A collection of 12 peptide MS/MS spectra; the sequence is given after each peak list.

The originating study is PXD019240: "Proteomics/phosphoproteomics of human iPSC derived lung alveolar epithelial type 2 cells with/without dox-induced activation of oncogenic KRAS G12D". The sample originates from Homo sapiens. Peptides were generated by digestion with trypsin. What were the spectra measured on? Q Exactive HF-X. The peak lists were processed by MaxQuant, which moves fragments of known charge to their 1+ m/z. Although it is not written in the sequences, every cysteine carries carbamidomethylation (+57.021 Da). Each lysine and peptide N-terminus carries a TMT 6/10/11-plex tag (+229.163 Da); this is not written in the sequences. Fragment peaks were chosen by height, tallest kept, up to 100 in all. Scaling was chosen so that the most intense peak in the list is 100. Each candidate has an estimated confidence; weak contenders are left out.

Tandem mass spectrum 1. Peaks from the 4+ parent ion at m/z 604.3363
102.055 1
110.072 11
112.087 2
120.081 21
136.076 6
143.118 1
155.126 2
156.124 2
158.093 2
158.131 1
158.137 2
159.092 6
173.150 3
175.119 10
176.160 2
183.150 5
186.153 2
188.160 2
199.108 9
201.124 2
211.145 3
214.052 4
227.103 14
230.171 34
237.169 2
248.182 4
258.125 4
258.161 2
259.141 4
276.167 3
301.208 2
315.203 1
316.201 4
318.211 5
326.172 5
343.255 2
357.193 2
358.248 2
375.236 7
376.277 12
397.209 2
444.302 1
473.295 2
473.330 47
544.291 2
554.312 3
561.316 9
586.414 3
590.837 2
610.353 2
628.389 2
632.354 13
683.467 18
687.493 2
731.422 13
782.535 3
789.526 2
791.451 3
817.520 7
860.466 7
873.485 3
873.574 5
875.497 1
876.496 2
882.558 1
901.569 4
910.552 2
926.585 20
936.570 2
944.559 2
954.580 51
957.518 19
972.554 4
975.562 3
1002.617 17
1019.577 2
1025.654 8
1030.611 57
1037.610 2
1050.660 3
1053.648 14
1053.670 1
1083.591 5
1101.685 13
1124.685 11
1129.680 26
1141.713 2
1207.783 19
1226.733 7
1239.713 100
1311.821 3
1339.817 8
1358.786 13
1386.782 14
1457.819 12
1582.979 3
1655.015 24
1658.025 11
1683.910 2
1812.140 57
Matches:
1) EKTHVADFAPEVAWVTR: high, 99%
Molecular formula: C105[13C]8H174N26[15N]2O30; Monoisotopic mass: 2413.3160 Da; Protein's organism: Homo sapiens; Stretches of unproven order: E1-T3
Marked peaks: y1+ = 175.12 | y2+ = 276.17 | y3+ = 375.24 | y4+ = 561.32 | y5+ = 632.35 | y6+ = 731.42 | y7+ = 860.47 | y8+ = 957.52 | b3+ = 817.52 | b4+ = 954.58 | b5+ = 1053.65 | b6+ = 1124.69 | b7+ = 1239.71 | b8+ = 1386.78 | b9+ = 1457.82 | b11+ = 1683.91 | y1-NH3+ = 158.09 | y2-NH3+ = 259.14 | y4-NH3+ = 544.29 | b4-H2O+ = 936.57 | a3+ = 789.53 | a4+ = 926.59 | a5+ = 1025.65 | a8+ = 1358.79 | int. PEV = 326.17 | int. VAW = 357.19 | int. APEV = 397.21 | imm E = 102.06 | imm H = 110.07 | imm R-NH3 = 112.09 | imm F = 120.08 | imm W = 159.09 | tag ion = 230.17

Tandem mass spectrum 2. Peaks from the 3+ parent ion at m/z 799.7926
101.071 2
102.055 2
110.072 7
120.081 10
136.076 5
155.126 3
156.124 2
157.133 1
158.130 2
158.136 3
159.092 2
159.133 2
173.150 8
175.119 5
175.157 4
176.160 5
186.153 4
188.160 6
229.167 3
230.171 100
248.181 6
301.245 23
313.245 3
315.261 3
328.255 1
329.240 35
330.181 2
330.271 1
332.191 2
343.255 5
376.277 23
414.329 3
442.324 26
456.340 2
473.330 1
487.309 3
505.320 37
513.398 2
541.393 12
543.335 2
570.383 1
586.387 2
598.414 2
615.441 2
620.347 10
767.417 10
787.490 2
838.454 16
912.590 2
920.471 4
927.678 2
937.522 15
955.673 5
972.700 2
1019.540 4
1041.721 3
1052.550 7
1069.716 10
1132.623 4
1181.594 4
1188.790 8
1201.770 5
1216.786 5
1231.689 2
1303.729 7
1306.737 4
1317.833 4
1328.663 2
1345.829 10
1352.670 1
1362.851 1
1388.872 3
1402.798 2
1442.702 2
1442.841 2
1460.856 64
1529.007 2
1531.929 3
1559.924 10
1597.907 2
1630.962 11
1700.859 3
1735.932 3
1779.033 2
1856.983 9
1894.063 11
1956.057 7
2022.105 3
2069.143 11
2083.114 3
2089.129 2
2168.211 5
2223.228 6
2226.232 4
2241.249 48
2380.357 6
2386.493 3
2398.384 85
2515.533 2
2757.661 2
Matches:
1) VLVGKNFEDVAFDEK: high, 99%
Molecular formula: C102[13C]12H180N21[15N]3O31; Monoisotopic mass: 2396.3560 Da; Protein's organism: Homo sapiens; Stretches of unproven order: none
Marked peaks: y1+ = 376.28 | y2+ = 505.32 | y3+ = 620.35 | y4+ = 767.42 | y5+ = 838.45 | y6+ = 937.52 | y7+ = 1052.55 | y8+ = 1181.59 | y9+ = 1328.66 | y10+ = 1442.70 | y12+ = 1856.98 | y13+ = 1956.06 | y14+ = 2069.14 | b1+ = 329.24 | b2+ = 442.32 | b3+ = 541.39 | b4+ = 598.41 | b5+ = 955.67 | b6+ = 1069.72 | b7+ = 1216.79 | b8+ = 1345.83 | b9+ = 1460.86 | b10+ = 1559.92 | b11+ = 1630.96 | b14+ = 2022.11 | y2-H2O+ = 487.31 | b9-H2O+ = 1442.84 | a1+ = 301.25 | a2+ = 414.33 | a3+ = 513.40 | a5+ = 927.68 | a6+ = 1041.72 | a7+ = 1188.79 | a8+ = 1317.83 | a10+ = 1531.93 | imm E = 102.06 | imm F = 120.08 | tag ion = 230.17

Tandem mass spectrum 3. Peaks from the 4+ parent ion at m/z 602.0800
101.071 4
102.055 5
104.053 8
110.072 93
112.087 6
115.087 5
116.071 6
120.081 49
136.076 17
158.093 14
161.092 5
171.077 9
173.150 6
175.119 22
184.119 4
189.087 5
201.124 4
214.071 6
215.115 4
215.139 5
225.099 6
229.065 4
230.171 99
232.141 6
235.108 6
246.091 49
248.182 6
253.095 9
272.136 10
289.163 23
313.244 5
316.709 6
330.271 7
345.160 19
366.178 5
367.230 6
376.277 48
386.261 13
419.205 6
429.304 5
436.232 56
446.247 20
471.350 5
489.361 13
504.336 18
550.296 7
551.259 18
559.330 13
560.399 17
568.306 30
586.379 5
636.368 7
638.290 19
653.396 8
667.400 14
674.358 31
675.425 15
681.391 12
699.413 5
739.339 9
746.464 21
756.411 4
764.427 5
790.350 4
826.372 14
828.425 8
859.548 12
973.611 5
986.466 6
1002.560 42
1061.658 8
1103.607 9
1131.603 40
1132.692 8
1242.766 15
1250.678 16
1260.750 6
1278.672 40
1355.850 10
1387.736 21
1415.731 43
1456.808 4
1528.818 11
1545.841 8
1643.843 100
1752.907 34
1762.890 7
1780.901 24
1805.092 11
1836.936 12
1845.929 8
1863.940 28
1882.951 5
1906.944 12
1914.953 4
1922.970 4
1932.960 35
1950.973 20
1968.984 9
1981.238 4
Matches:
1) SEIDM(ox)NDIKAFYQK: high, 99%
Molecular formula: C99[13C]12H176N21[15N]3O32S; Monoisotopic mass: 2404.2917 Da; Protein's organism: Homo sapiens; Stretches of unproven order: S1-E2, M5-D7, K9-F11
Marked peaks: y1+ = 376.28 | y2+ = 504.34 | y3+ = 667.40 | y6+ = 1242.77 | y7+ = 1355.85 | b2+ = 446.25 | b3+ = 559.33 | b4+ = 674.36 | b7-CH4SO+ = 986.47 | b9-CH4SO+ = 1456.81 | imm Q = 101.07 | imm E = 102.06 | imm M = 104.05 | imm F = 120.08 | imm Y = 136.08 | tag ion = 230.17

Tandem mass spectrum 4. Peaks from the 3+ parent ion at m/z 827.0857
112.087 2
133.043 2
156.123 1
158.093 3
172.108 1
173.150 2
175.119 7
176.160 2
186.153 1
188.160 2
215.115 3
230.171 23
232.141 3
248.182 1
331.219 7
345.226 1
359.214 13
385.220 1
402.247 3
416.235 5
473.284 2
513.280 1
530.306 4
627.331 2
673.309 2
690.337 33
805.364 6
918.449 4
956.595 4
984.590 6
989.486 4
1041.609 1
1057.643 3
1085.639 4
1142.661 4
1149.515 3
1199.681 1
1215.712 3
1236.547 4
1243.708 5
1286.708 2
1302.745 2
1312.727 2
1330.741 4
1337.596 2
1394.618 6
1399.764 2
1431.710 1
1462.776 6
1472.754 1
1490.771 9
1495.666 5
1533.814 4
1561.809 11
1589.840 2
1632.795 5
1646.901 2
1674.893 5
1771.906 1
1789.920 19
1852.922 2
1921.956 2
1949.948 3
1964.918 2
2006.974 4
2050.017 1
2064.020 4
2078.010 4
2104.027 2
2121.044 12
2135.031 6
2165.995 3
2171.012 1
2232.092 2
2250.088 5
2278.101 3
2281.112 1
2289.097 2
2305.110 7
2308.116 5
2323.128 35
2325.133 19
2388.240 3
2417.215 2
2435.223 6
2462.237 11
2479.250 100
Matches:
1) EGPNKTGTSCALDCGAGIGR: high, 99%
Molecular formula: C95[13C]8H173N29[15N]2O35S2; Monoisotopic mass: 2478.2361 Da; Protein's organism: Homo sapiens; Stretches of unproven order: P3-N4
Marked peaks: y1+ = 175.12 | y2+ = 232.14 | y3+ = 345.23 | y4+ = 402.25 | y5+ = 473.28 | y6+ = 530.31 | y7+ = 690.34 | y8+ = 805.36 | y9+ = 918.45 | y10+ = 989.49 | y11+ = 1149.52 | y12+ = 1236.55 | y13+ = 1337.60 | y14+ = 1394.62 | y15+ = 1495.67 | y16+ = 1852.92 | y18+ = 2064.02 | y19+ = 2121.04 | b1+ = 359.21 | b2+ = 416.24 | b4+ = 627.33 | b5+ = 984.59 | b6+ = 1085.64 | b7+ = 1142.66 | b8+ = 1243.71 | b9+ = 1330.74 | b10+ = 1490.77 | b11+ = 1561.81 | b12+ = 1674.89 | b13+ = 1789.92 | b14+ = 1949.95 | b15+ = 2006.97 | b16+ = 2078.01 | b17+ = 2135.03 | y1-NH3+ = 158.09 | y2-NH3+ = 215.12 | y4-NH3+ = 385.22 | y7-NH3+ = 673.31 | y19-NH3+ = 2104.03 | b9-H2O+ = 1312.73 | b10-H2O+ = 1472.75 | b13-H2O+ = 1771.91 | a1+ = 331.22 | a5+ = 956.60 | a6+ = 1057.64 | a8+ = 1215.71 | a9+ = 1302.75 | a10+ = 1462.78 | a11+ = 1533.81 | a12+ = 1646.90 | a14+ = 1921.96 | a16+ = 2050.02 | prec+ = 2479.25 | imm R-NH3 = 112.09 | imm C(cam) = 133.04 | tag ion = 230.17

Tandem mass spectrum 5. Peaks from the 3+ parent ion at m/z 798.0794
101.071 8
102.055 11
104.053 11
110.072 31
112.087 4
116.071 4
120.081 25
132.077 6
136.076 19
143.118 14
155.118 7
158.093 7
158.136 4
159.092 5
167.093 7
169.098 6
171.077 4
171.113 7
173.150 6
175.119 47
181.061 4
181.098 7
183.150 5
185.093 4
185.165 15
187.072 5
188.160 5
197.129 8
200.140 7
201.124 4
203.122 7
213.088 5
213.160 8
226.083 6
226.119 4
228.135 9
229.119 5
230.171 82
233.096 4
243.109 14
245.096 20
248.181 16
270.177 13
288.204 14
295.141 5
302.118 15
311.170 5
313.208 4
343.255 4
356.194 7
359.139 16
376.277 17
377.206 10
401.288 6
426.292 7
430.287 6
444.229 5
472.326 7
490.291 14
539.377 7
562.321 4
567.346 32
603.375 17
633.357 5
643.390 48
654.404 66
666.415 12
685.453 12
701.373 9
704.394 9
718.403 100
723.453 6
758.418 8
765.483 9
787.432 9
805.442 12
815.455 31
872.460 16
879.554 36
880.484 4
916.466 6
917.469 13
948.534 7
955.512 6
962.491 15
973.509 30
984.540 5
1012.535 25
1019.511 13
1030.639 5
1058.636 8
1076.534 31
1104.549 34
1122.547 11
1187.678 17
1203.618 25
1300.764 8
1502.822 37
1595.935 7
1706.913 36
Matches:
1) M(ox)LLDPM(ox)GGIVMTNDGNAILR: high, 99%
Molecular formula: C98[13C]4H175N26[15N]O32S3; Monoisotopic mass: 2391.2163 Da; Protein's organism: Homo sapiens; Stretches of unproven order: G15-N16
Marked peaks: y1+ = 175.12 | y2+ = 288.20 | y3+ = 401.29 | y4+ = 472.33 | y6+ = 643.39 | y7+ = 758.42 | y8+ = 872.46 | y9+ = 973.51 | y10+ = 1104.55 | y11+ = 1203.62 | b1+ = 377.21 | b2+ = 490.29 | b3+ = 603.38 | b4+ = 718.40 | b5+ = 815.46 | b6+ = 962.49 | b7+ = 1019.51 | b8+ = 1076.53 | y1-NH3+ = 158.09 | b2-CH4SO+ = 426.29 | b3-CH4SO+ = 539.38 | b4-CH4SO+ = 654.40 | b7-CH4SO+ = 955.51 | b8-CH4SO+ = 1012.54 | int. GGI = 228.14 | int. GNA = 243.11 | int. PM(ox)G = 302.12 | int. GNAI = 356.19 | int. PM(ox)GG = 359.14 | imm M = 104.05 | imm R-NH3 = 112.09 | tag ion = 230.17

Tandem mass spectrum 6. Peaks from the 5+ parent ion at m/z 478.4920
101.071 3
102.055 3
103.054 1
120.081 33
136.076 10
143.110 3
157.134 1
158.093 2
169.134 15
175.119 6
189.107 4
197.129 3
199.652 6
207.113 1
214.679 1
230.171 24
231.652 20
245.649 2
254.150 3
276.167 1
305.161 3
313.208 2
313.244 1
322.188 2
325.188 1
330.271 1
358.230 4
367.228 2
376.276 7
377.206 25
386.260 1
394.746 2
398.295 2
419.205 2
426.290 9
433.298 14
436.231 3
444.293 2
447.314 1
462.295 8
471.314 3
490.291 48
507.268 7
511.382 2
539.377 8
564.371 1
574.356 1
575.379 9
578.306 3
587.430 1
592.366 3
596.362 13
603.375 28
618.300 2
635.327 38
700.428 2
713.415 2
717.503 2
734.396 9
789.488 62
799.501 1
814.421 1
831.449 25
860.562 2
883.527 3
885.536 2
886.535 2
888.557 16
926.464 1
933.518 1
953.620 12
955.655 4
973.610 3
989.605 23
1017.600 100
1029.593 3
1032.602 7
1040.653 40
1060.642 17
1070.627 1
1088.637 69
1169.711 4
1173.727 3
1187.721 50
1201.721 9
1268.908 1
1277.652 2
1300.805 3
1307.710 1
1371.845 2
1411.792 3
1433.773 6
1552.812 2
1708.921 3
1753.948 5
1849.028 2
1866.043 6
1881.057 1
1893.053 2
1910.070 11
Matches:
1) KSDVEAIFSKYGK: high, 99%
Molecular formula: C99[13C]16H186N20[15N]4O29; Monoisotopic mass: 2387.4236 Da; Stretches of unproven order: S2-D3
Marked peaks: y1+ = 376.28 | y2+ = 433.30 | y3+ = 596.36 | y4+ = 953.62 | y5+ = 1040.65 | y6+ = 1187.72 | y7+ = 1300.81 | y8+ = 1371.85 | b1+ = 587.43 | b3+ = 789.49 | b4+ = 888.56 | b5+ = 1017.60 | b6+ = 1088.64 | b7+ = 1201.72 | y6-H2O+ = 1169.71 | b6-H2O+ = 1070.63 | a4+ = 860.56 | a5+ = 989.61 | a6+ = 1060.64 | a7+ = 1173.73 | int. FSK-H2O = 574.36 | int. FSK = 592.37 | imm E = 102.06 | imm F = 120.08 | imm Y = 136.08 | tag ion = 230.17

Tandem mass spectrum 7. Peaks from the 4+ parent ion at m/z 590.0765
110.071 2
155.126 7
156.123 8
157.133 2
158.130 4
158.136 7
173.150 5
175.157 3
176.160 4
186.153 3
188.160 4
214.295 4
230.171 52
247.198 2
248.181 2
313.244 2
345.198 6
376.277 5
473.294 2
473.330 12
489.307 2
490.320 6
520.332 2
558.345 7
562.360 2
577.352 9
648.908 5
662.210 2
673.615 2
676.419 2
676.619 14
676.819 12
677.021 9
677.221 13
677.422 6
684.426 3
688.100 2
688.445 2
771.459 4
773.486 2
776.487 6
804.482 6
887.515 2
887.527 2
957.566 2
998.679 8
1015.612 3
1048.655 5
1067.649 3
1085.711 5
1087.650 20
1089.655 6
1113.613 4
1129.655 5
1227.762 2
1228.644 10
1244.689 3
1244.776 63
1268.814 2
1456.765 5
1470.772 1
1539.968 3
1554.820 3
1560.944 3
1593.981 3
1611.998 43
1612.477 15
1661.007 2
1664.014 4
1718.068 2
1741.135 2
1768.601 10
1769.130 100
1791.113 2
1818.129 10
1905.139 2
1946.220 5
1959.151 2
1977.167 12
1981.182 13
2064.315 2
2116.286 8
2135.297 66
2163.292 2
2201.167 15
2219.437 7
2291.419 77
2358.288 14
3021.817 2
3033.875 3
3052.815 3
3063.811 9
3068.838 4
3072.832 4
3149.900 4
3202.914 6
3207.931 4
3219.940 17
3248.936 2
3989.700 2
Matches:
1) KGCPPDDIENPRGSK: fairly high, 90%
Molecular formula: C92[13C]12H172N25[15N]3O31S; Monoisotopic mass: 2356.2778 Da; Protein's organism: Homo sapiens; Stretches of unproven order: K1-C3, P5-D6, I8-E9, P11-R12, G13-S14
Marked peaks: y1+ = 376.28 | y3+ = 520.33 | y5+ = 773.49 | y6+ = 887.53 | y8+ = 1129.66 | y9+ = 1244.69 | y11+ = 1456.77 | b3+ = 804.48 | b6+ = 1113.61 | b7+ = 1228.64 | b9+ = 1470.77 | a3+ = 776.49 | tag ion = 230.17

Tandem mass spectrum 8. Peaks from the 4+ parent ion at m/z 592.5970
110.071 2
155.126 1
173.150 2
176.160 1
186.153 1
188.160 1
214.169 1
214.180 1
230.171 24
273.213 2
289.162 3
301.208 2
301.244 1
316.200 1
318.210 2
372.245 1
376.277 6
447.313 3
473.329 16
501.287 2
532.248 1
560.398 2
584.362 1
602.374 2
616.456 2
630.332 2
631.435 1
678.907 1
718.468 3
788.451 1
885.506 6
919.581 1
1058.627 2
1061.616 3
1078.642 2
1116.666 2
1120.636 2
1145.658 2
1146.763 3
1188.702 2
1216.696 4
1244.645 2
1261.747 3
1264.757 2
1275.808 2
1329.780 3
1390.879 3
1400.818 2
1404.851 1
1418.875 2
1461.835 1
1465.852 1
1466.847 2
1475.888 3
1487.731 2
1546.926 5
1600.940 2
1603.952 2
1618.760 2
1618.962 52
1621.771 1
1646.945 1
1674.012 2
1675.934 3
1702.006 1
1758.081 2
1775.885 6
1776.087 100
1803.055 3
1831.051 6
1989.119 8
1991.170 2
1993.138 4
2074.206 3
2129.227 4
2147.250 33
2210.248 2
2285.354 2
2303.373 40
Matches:
1) M(ox)KNYNKPWEPK: fairly high, 90%
Molecular formula: C98[13C]16H179N21[15N]4O26S; Monoisotopic mass: 2366.3592 Da; Protein's organism: Homo sapiens; Stretches of unproven order: K2-Y4, N5-K6
Marked peaks: y1+ = 376.28 | y2+ = 473.33 | y3+ = 602.37 | y4+ = 788.45 | y5+ = 885.51 | y7++ = 678.91 | y10+ = 1991.17 | y3-H2O+ = 584.36 | b5-CH4SO+ = 1061.62 | b6-CH4SO+ = 1418.88 | b6-NH3+ = 1465.85 | b8-CH4SO+ = 1702.01 | b9-CH4SO+ = 1831.05 | tag ion = 230.17

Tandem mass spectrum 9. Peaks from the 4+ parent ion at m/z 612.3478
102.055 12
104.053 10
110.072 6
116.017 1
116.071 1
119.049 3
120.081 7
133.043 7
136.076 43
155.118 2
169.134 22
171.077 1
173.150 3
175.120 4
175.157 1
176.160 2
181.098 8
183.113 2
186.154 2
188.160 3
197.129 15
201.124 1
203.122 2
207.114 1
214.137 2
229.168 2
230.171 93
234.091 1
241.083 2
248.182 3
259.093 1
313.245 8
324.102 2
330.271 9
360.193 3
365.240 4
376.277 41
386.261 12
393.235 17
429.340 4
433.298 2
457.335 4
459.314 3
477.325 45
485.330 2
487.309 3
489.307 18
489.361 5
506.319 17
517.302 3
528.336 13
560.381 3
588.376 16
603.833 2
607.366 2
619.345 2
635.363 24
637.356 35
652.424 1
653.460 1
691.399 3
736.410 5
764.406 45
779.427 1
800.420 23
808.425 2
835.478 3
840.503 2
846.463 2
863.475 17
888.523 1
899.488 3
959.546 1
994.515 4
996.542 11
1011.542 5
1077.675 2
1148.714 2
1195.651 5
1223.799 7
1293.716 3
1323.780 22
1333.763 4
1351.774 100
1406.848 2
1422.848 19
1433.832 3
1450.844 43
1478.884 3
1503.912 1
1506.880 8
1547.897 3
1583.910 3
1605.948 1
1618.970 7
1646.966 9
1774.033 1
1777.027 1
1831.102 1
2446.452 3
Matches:
1) YLEEVMKVPVYCTK: high, 99%
Molecular formula: C104[13C]12H187N20[15N]3O29S2; Monoisotopic mass: 2445.3620 Da; Protein's organism: Homo sapiens; Stretches of unproven order: none
Marked peaks: y1+ = 376.28 | y2+ = 477.33 | y3+ = 637.36 | y4+ = 800.42 | y5+ = 899.49 | y6+ = 996.54 | y9+ = 1583.91 | b1+ = 393.24 | b2+ = 506.32 | b3+ = 635.36 | b4+ = 764.41 | b5+ = 863.48 | b6+ = 994.52 | b7+ = 1351.77 | b8+ = 1450.84 | b9+ = 1547.90 | b10+ = 1646.97 | y2-H2O+ = 459.31 | y3-H2O+ = 619.35 | b7-H2O+ = 1333.76 | a1+ = 365.24 | a3+ = 607.37 | a4+ = 736.41 | a5+ = 835.48 | a7+ = 1323.78 | a8+ = 1422.85 | a10+ = 1618.97 | int. VP-CO = 169.13 | int. VP = 197.13 | int. EE-H2O = 241.08 | int. EE = 259.09 | int. YC = 324.10 | int. PVY = 360.19 | int. KV-CO = 429.34 | int. KV = 457.34 | int. MK = 489.31 | int. VMK = 588.38 | int. KVPV = 653.46 | imm E = 102.06 | imm M = 104.05 | imm C(cam) = 133.04 | imm Y = 136.08 | tag ion = 230.17

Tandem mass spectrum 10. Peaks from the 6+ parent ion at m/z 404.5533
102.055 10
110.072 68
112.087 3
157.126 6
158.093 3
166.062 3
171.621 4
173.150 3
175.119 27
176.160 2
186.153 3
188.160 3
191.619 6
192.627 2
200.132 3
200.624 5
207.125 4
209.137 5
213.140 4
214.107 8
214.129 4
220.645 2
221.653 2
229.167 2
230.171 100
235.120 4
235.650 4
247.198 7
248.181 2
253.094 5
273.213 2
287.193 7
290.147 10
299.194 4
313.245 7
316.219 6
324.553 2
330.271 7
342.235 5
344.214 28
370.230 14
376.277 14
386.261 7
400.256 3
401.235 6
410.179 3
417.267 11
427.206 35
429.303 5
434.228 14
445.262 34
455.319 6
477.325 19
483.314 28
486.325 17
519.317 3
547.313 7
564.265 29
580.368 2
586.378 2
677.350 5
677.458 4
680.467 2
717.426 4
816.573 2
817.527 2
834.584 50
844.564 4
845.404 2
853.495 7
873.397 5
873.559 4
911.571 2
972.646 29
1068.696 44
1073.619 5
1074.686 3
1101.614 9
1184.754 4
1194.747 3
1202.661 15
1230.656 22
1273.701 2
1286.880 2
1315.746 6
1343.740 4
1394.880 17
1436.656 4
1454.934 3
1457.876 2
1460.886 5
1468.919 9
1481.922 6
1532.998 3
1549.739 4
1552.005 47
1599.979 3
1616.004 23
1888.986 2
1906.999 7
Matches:
1) NTAKLDRETEELHHDR: high, 99%
Molecular formula: C96[13C]8H170N30[15N]2O34; Monoisotopic mass: 2421.2766 Da; Protein's organism: Homo sapiens; Stretches of unproven order: D6-E11
Marked peaks: y1+ = 175.12 | y2+ = 290.15 | y3+ = 427.21 | y3++ = 214.11 | y4+ = 564.27 | y5+ = 677.35 | y11+ = 1436.66 | y12+ = 1549.74 | y13+ = 1907.00 | b1+ = 344.21 | b2+ = 445.26 | b4+ = 873.56 | y1-NH3+ = 158.09 | y3-NH3+ = 410.18 | y13-H2O+ = 1888.99 | a1+ = 316.22 | a2+ = 417.27 | int. KLD = 586.38 | imm E = 102.06 | imm H = 110.07 | imm R-NH3 = 112.09 | tag ion = 230.17

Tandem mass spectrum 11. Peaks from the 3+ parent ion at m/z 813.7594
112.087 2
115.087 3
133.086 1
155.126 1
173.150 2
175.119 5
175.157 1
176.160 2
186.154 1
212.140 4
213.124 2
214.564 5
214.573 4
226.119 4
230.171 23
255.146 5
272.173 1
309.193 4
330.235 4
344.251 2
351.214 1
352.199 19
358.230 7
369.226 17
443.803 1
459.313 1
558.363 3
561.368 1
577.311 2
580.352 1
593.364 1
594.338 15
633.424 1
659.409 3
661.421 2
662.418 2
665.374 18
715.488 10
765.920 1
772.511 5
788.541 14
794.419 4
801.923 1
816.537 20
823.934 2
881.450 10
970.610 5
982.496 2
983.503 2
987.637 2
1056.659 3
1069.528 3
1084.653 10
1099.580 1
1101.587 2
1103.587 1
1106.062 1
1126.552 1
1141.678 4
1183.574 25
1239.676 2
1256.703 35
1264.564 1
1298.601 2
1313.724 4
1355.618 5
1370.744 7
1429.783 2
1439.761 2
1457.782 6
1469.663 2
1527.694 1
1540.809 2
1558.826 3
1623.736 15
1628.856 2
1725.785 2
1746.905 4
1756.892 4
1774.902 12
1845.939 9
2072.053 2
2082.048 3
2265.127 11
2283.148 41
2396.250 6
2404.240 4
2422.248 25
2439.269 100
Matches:
1) QKTPGNGDGGSTSEAPQPPR: high, 99%
Molecular formula: C96[13C]8H169N29[15N]2O36; Monoisotopic mass: 2438.2556 Da; Protein's organism: Homo sapiens; Stretches of unproven order: P4-G5, P16-Q17
Marked peaks: y1+ = 175.12 | y2+ = 272.17 | y3+ = 369.23 | y5+ = 594.34 | y6+ = 665.37 | y7+ = 794.42 | y8+ = 881.45 | y9+ = 982.50 | y10+ = 1069.53 | y11+ = 1126.55 | y12+ = 1183.57 | y13+ = 1298.60 | y14+ = 1355.62 | y15+ = 1469.66 | y17+ = 1623.74 | y19+ = 2082.05 | b1+ = 358.23 | b2+ = 715.49 | b3+ = 816.54 | b5+ = 970.61 | b6+ = 1084.65 | b7+ = 1141.68 | b8+ = 1256.70 | b9+ = 1313.72 | b10+ = 1370.74 | b11+ = 1457.78 | b12+ = 1558.83 | b14+ = 1774.90 | b15+ = 1845.94 | y2-NH3+ = 255.15 | y3-H2O+ = 351.21 | y3-NH3+ = 352.20 | y5-NH3+ = 577.31 | b8-NH3+ = 1239.68 | b11-H2O+ = 1439.76 | b12-H2O+ = 1540.81 | b14-H2O+ = 1756.89 | a1+ = 330.24 | a3+ = 788.54 | a6+ = 1056.66 | a11+ = 1429.78 | a14+ = 1746.91 | prec+ = 2439.27 | int. PQ = 226.12 | int. KT = 459.31 | imm R-NH3 = 112.09 | tag ion = 230.17 | y9+ isotope = 983.50

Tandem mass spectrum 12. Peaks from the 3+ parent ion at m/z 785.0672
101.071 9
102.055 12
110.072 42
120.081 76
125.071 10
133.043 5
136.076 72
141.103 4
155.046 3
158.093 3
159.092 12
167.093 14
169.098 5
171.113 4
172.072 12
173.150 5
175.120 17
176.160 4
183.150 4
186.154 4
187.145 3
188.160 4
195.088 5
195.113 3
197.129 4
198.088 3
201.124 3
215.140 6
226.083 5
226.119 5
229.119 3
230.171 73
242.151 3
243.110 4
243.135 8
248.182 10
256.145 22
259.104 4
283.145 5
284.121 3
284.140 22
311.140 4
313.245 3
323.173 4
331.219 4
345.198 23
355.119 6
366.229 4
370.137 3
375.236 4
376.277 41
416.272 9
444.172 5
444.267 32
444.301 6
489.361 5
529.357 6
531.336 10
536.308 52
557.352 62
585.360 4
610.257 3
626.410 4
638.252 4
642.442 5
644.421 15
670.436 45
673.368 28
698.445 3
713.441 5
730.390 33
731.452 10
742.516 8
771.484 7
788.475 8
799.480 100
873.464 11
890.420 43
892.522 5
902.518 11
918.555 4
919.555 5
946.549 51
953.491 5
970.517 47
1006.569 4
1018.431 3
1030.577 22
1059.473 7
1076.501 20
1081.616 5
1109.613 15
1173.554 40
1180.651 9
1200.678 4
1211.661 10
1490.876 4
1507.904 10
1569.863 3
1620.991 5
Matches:
1) DVLIEFYAPWCGHCK: high, 99%
Molecular formula: C103[13C]8H163N23[15N]2O27S2; Monoisotopic mass: 2352.1801 Da; Stretches of unproven order: none
Marked peaks: y1+ = 376.28 | y2+ = 536.31 | y3+ = 673.37 | y4+ = 730.39 | y5+ = 890.42 | y6+ = 1076.50 | y7+ = 1173.55 | b1+ = 345.20 | b2+ = 444.27 | b3+ = 557.35 | b4+ = 670.44 | b5+ = 799.48 | b6+ = 946.55 | b7+ = 1109.61 | b8+ = 1180.65 | y6-NH3+ = 1059.47 | a2+ = 416.27 | a3+ = 529.36 | a4+ = 642.44 | a5+ = 771.48 | a6+ = 918.56 | a7+ = 1081.62 | int. AP-CO = 141.10 | int. GH-CO = 167.09 | int. AP = 169.10 | int. GH = 195.09 | int. IE-CO = 215.14 | int. IE = 243.14 | int. PW-CO = 256.15 | int. FY-CO = 283.15 | int. PW = 284.14 | int. FY = 311.14 | int. CGH = 355.12 | int. PWC = 444.17 | int. PWCGH = 638.25 | imm E = 102.06 | imm H = 110.07 | imm F = 120.08 | imm C(cam) = 133.04 | imm Y = 136.08 | imm W = 159.09 | tag ion = 230.17